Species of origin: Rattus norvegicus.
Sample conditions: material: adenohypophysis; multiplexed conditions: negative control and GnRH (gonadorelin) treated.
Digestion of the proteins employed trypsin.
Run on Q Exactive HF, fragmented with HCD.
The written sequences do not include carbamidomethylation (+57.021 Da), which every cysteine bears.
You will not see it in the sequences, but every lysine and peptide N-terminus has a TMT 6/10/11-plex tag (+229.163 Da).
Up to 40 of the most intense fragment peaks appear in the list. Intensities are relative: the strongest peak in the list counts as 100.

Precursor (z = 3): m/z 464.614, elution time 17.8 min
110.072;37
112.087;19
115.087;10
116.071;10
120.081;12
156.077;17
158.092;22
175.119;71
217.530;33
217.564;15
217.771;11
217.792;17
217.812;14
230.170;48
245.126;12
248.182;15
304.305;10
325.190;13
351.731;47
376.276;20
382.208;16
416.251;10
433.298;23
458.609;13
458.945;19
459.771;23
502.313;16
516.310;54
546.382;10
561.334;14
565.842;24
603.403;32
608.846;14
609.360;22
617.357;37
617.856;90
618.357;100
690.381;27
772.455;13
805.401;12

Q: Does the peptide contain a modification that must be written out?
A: Nope.

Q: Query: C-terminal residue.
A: Arginine (R).

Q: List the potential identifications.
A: KDESLVSR (very strong, 99%)

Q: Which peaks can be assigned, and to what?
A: y1 175.119 | y5 561.334 | y6 690.381 | y7 805.401 | b2²⁺ 351.731 | b3²⁺ 416.251 | b4²⁺ 459.771 | b5²⁺ 516.310 | b6²⁺ 565.842 | b7²⁺ 609.360 | y1-NH3 158.092 | y2-NH3 245.126 | prec-H2O³⁺ 458.609 | prec-NH3³⁺ 458.945 | imm. R-NH3 112.087 | cleaved tag 230.170

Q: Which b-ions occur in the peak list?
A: b2, b3, b4, b5, b6 and b7.

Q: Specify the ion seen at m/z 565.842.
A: m/z: 565.842 | Ion: b6²⁺ | Description: the first 6 residues (KDESLV), charge 2+